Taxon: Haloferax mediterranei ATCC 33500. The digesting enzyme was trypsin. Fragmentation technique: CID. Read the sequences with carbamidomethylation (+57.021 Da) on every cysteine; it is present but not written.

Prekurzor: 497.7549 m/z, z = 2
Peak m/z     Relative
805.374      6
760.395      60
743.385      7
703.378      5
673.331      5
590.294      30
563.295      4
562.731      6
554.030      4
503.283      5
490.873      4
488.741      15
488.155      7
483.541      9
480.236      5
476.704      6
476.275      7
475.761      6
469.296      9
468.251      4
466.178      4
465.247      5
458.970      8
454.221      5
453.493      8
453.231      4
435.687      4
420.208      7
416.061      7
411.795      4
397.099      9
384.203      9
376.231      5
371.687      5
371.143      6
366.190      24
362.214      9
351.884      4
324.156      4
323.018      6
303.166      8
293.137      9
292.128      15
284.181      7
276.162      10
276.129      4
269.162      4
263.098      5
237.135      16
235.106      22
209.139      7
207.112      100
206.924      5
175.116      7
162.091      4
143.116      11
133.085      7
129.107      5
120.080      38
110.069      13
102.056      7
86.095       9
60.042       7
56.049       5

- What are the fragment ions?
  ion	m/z
y1 +R	175.116
y5	590.294
y6 +L	703.378
y7 +G	760.395
b2 +SF	235.106
b3 +G	292.128
b7-H2O	673.331
a2	207.112
prec-H2O²⁺	488.741
imm(L/I)	86.095
imm(E)	102.056
imm(F)	120.080

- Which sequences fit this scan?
  * SFGLTNAER - 95%

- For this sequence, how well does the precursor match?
  Calc. m/z 497.7513, error +7.3 ppm.

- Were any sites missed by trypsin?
  None present.